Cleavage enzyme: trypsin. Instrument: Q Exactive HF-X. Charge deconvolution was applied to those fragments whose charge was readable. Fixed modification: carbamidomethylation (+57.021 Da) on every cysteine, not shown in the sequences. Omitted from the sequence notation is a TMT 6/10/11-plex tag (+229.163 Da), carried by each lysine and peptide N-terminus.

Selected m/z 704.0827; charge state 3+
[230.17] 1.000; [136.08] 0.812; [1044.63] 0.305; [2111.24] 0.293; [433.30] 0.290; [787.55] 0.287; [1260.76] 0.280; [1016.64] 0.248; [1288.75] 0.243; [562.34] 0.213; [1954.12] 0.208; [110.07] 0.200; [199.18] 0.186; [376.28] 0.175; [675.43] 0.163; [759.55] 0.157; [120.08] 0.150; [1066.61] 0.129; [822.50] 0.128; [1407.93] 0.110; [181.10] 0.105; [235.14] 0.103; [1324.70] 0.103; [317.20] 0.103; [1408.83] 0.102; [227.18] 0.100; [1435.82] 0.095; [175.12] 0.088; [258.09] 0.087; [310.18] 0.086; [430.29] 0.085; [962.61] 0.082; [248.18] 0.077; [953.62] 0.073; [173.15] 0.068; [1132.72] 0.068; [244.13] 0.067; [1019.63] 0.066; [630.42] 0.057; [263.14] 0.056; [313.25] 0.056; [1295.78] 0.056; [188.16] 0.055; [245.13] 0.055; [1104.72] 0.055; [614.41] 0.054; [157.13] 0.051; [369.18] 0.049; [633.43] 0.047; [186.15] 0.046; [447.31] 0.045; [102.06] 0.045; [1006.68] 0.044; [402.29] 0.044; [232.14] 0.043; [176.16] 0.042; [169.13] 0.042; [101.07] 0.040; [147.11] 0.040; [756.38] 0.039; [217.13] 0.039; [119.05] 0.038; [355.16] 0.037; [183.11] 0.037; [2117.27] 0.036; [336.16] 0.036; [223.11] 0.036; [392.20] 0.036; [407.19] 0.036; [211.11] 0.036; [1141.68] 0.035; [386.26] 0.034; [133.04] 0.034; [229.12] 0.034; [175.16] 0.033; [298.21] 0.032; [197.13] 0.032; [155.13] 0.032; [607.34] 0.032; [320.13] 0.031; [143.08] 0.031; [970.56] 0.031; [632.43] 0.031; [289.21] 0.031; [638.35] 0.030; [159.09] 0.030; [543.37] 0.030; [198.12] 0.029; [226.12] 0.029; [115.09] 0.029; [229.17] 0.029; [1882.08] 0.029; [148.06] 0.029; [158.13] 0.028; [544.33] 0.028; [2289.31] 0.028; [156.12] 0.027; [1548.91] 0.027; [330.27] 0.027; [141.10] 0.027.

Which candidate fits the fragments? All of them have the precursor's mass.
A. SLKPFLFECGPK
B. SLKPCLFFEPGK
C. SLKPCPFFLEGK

C

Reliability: 99%
Fragment assignments: [(376.28, "y1"), (433.30, "y2"), (562.34, "y3"), (675.43, "y4"), (822.50, "y5"), (1066.61, "y7"), (317.20, "b1"), (430.29, "b2"), (787.55, "b3"), (1044.63, "b5"), (1141.68, "b6"), (1288.75, "b7"), (1435.82, "b8"), (1548.91, "b9"), (544.33, "y3-H2O"), (289.21, "a1"), (402.29, "a2"), (759.55, "a3"), (1016.64, "a5"), (1260.76, "a7"), (392.20, "internal-PFF"), (102.06, "imm(E)"), (120.08, "imm(F)"), (133.04, "imm(C(cam))"), (230.17, "tag ion")]